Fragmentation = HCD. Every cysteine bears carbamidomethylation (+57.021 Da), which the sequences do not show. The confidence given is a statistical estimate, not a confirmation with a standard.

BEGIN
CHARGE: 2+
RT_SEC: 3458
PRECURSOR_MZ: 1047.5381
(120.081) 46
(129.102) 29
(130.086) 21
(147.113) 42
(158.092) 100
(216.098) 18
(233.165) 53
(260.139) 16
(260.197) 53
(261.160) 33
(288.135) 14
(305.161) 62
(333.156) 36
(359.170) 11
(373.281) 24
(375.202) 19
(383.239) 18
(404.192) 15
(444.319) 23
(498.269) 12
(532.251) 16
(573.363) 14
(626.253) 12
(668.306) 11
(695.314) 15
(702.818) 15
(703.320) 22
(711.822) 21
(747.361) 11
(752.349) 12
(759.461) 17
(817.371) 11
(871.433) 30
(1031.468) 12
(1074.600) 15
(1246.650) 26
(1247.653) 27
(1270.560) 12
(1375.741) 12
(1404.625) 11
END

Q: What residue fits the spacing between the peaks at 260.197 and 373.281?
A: Subtraction gives 113.084, which matches the residue mass of leucine or isoleucine (L/I) (113.084).

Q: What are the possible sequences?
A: FLNTEDKGDSLDSVEALIK - 99%

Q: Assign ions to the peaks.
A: imm. F 120.081 | y1-H2O 129.102 | y1-NH3 130.086 | y1 147.113 | int(NT) 216.098 | a2 233.165 | y2 260.197 | b2 261.160 | y3 373.281 | b3 375.202 | y4 444.319 | y5 573.363 | b12²⁺ 668.306 | b13-H2O²⁺ 702.818 | b13-H2O²⁺+i 703.320 | b13²⁺ 711.822 | b14-H2O²⁺ 752.349 | y7 759.461 | b15-NH3²⁺ 817.371 | y10 1074.600 | y12 1246.650 | y12+i 1247.653 | b13-H2O 1404.625